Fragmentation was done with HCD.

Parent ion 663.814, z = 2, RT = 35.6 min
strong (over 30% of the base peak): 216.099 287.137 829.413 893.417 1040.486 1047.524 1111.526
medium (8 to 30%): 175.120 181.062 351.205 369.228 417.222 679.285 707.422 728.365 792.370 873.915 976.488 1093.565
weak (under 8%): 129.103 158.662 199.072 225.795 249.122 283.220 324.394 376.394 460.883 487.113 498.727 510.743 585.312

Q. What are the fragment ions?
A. 216.099 [b2]; 287.137 [b3]; 1111.526 [y9]; 893.417 [y7]; 1040.486 [y8]; 1047.524 [y9-64]; 679.285 [y5]; 792.370 [y6]; 417.222 [y3]; 976.488 [y8-64]; 175.120 [y1]; 199.072 [b2-17]

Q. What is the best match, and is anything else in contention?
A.
#1 SQAFTIM(+15.99)DQNR, 0.99

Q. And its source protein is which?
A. Myosin regulatory light chain 10 (MYL10, Q9BUA6), residues 90 to 100.

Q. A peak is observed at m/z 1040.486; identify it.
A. m/z 1040.486, ion y8, the last 8 residues (FTIMDQNR), charge 1+.

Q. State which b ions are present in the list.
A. b2 and b3.

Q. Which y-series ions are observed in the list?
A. y1, y3, y5, y6, y7, y8 and y9.